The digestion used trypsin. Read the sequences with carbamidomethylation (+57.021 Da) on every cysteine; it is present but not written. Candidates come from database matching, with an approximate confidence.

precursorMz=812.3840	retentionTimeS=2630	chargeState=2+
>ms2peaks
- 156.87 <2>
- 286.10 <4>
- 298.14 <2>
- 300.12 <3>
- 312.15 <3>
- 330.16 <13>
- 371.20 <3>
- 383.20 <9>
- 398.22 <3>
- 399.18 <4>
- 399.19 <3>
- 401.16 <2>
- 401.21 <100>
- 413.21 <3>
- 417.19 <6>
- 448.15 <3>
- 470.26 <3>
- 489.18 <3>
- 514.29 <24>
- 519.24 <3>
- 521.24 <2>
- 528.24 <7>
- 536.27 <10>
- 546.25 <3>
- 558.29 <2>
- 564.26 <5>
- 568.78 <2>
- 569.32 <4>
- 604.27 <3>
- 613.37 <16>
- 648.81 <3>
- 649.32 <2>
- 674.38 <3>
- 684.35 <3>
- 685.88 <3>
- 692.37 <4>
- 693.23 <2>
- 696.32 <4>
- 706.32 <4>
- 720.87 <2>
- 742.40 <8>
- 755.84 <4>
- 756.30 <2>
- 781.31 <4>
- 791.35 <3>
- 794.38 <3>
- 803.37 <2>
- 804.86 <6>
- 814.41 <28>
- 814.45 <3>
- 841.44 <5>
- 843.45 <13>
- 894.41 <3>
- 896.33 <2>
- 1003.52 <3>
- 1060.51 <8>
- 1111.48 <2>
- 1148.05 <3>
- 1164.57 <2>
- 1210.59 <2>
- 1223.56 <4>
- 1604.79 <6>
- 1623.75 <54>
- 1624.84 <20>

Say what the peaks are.
  401.21 y3 +PER
  514.29 y4 +I
  613.37 y5 +V
  742.40 y6 +E
  843.45 y7 +T
  1060.51 y9 +GC
  755.84 y13^2+
  330.16 b3 +ITD
  417.19 b4 +S
  564.26 b5 +F
  781.31 b7 +GC
  1223.56 b11
  383.20 y3-H2O
  696.32 y12-H2O^2+
  312.15 b3-H2O
  399.19 b4-H2O
  546.25 b5-H2O
  536.27 a5
  803.37 precursor-H2O^2+
  1623.75 precursor
  448.15 int. GCTE

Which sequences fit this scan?
ITDSFGCTEVIPER (confidence 99%)

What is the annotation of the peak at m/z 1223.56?
The peak at m/z 1223.56 belongs to b11, i.e. the first 11 residues (ITDSFGCTEVI), charge 1+.

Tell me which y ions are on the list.
y3, y4, y5, y6, y7, y9 and y13.